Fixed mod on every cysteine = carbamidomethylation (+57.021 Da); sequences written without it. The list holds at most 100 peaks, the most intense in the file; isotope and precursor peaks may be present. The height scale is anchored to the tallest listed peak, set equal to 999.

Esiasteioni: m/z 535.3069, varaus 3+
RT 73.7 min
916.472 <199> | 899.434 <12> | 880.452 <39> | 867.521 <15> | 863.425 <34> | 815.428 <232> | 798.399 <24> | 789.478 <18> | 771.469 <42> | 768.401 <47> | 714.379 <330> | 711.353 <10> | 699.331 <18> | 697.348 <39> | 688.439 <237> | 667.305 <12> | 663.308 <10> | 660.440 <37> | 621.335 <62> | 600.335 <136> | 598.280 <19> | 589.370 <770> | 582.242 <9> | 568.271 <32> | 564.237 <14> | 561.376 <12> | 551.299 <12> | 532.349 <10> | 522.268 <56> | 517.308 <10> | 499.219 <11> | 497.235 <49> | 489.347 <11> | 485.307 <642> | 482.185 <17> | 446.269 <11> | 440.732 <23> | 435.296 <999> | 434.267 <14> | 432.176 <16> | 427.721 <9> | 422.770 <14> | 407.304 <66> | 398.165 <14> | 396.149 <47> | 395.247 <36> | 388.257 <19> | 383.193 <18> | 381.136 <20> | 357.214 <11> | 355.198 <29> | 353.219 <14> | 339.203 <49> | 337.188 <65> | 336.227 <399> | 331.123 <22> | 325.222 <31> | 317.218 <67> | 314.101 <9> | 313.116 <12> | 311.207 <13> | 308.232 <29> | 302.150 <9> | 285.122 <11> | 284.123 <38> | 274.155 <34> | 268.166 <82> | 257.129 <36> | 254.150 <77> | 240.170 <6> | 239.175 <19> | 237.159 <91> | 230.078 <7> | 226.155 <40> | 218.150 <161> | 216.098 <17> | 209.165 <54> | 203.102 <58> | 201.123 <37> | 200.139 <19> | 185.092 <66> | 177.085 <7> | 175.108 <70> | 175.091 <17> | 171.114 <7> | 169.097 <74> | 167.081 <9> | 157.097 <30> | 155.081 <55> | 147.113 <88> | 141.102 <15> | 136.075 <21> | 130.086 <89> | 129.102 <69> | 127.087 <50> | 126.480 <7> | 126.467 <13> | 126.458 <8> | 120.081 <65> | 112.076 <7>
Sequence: [+26.0157]-PLVVPGVTTNDPAVAK
Estimated probability: 0.90
Mods: an acetaldehyde adduct on the N-terminus | Precursor mass error: +0.5 ppm | Bond coverage: 14 of 15 | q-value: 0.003 | Protein: Proteinase inhibitor I78 (SMACR_03762, A0A8S8ZMD2) | Precursor neutral mass: 1602.899 Da | Order not shown by the fragments: P1-L2
Identified fragments: 127.087 = internal PG-CO, 129.102 = y1-H2O, 130.086 = y1-NH3, 141.102 = internal PA-CO, 147.113 = y1, 155.081 = internal PG, 157.097 = internal GV, 169.097 = internal PA, 171.114 = internal AV, 175.108 = internal TT-CO, 185.092 = internal TT-H2O, 200.139 = y2-H2O, 201.123 = y2-NH3, 203.102 = internal TT, 209.165 = a2, 216.098 = internal TN, 218.150 = y2, 230.078 = internal ND, 237.159 = b2, 254.150 = internal VPG, 268.166 = internal PAV, 284.123 = internal DPA, 308.232 = a3, 313.116 = internal TND-H2O, 317.218 = y3, 331.123 = internal TND, 336.227 = b3, 339.203 = internal PAVA, 353.219 = internal VVPG, 355.198 = internal PGVT, 383.193 = internal DPAV, 388.257 = y4, 398.165 = internal NDPA, 407.304 = a4, 435.296 = b4, 485.307 = y5, 532.349 = b5, 561.376 = a6, 589.370 = b6, 600.335 = y6, 660.440 = a7, 688.439 = b7, 697.348 = y7-NH3, 714.379 = y7, 771.469 = b8-H2O, 798.399 = y8-NH3, 815.428 = y8, 916.472 = y9

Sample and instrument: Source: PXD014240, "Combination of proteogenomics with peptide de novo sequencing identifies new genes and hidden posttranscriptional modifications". Sample from Sordaria macrospora. Recorded for this sample: strain: R19027 (wild type); genotype: wild type; genome: PRJNA391581; material: mycelium; time: 7 days; medium: BMM liquid medium; method: trypsin digestion, pH 8. The proteins underwent trypsin digestion.